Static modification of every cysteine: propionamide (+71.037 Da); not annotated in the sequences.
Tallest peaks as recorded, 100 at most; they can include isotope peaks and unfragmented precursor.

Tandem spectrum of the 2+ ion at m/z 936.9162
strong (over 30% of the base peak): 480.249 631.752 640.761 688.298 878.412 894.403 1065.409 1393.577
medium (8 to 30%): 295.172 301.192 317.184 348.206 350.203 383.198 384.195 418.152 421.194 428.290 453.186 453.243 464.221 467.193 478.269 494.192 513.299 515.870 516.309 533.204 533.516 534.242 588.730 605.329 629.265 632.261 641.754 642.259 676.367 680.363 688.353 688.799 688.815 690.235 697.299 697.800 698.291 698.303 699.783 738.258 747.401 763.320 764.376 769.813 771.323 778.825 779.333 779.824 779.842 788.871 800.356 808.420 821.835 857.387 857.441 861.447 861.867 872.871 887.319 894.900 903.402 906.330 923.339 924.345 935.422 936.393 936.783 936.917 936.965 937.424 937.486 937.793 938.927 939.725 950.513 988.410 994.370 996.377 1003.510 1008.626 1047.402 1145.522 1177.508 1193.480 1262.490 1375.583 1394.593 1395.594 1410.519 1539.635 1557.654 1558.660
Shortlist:
#1 YEGSGEDGGAAAQSLYIAN - 0.99
Protein's organism: Homo sapiens
Specificity: one end was not made by the enzyme
Labelled peaks: 317.184 is y3; 480.249 is y4; 680.363 is y6; 808.420 is y7; 950.513 is y9; 494.192 is b5; 738.258 is b7; 923.339 is b10; 994.370 is b11; 1065.409 is b12; 1193.480 is b13; 1393.577 is b15; 861.447 is y8-H2O; 1003.510 is y10-H2O; 1047.402 is b12-H2O; 1262.490 is b14-H2O; 1375.583 is b15-H2O; 1539.635 is b16-NH3; 936.917 is precursor²⁺; 924.345 is b10 iso1; 937.424 is precursor²⁺ iso1

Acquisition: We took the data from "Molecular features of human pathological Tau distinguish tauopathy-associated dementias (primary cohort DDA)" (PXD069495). Sample species: Homo sapiens. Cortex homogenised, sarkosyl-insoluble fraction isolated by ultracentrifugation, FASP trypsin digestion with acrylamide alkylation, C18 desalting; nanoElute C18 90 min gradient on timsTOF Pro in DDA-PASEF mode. The sample: material: cerebral cortex; clinical group: chronic traumatic encephalopathy; extract: sarkosyl-insoluble fraction. Digested with trypsin. These spectra were measured on timsTOF Pro.